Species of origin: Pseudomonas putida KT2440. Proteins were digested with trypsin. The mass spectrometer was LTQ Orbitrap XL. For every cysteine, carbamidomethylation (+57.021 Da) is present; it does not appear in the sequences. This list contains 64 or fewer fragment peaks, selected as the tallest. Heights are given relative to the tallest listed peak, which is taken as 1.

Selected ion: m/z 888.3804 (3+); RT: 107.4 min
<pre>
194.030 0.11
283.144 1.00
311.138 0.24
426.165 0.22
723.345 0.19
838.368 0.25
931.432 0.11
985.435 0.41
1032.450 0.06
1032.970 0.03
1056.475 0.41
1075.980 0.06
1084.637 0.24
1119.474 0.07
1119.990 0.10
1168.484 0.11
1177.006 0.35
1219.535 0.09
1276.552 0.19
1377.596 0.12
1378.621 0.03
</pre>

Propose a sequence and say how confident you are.
#1 YFDSSSDGKNGQTGYAFDNNGGYAK | 0.99

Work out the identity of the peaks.
a2 = 283.144, b2 = 311.138, b3 = 426.165, y7 = 723.345, y8 = 838.368, y18^2+ = 931.432, y9 = 985.435, y20^2+ = 1032.450, y10 = 1056.475, y21^2+ = 1075.980, y22^2+ = 1119.474, y23-NH3^2+ = 1168.484, y23^2+ = 1177.006, y11 = 1219.535, y12 = 1276.552, y13 = 1377.596

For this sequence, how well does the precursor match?
Error in ppm: -0.5 (calculated m/z 888.3809).

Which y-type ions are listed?
y7, y8, y9, y10, y11, y12, y13, y18, y20, y21, y22 and y23.

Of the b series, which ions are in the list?
b2 and b3.